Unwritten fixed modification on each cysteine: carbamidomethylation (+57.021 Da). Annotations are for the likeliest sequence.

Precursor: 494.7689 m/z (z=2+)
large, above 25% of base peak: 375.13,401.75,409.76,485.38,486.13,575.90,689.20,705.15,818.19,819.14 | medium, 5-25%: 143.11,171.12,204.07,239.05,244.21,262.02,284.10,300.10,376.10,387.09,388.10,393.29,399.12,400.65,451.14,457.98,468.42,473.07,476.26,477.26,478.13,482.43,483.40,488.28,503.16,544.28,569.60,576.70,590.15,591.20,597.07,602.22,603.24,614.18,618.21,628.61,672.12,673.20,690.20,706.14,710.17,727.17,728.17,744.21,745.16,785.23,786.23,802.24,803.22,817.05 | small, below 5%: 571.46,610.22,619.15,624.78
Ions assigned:
mz,ion
143.11,a2
204.07,y2
284.10,b3
300.10,y3-NH3
388.10,y4
399.12,b4
409.76,y8++
485.38,p-H2O++
503.16,y5
590.15,y6
591.20,y6 isotope
672.12,b7
705.15,y7
706.14,y7 isotope
785.23,b8
786.23,b8 isotope
818.19,y8
819.14,y8 isotope
Likeliest peptide: GLLDSDALGK (prob. 99%)
Elemental formula: C42H73N11O16 | Monoisotopic mass: 987.5237 Da | Mass error: -0.4 ppm | Share of listed intensity explained: 48% | Bond coverage: 7 of 9 | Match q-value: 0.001 | Precursor neutral mass: 987.523 Da | Peptide ends: one end was not made by the enzyme

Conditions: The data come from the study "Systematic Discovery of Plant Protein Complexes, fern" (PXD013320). Sample origin: Ceratopteris richardii. Experimental condition: run type: fraction series; material: frond extract; extract: native extract, size exclusion chromatography. Proteolysis was carried out with trypsin. Spectra were acquired on Orbitrap Fusion. Fragment m/z values are accurate only to about 0.5.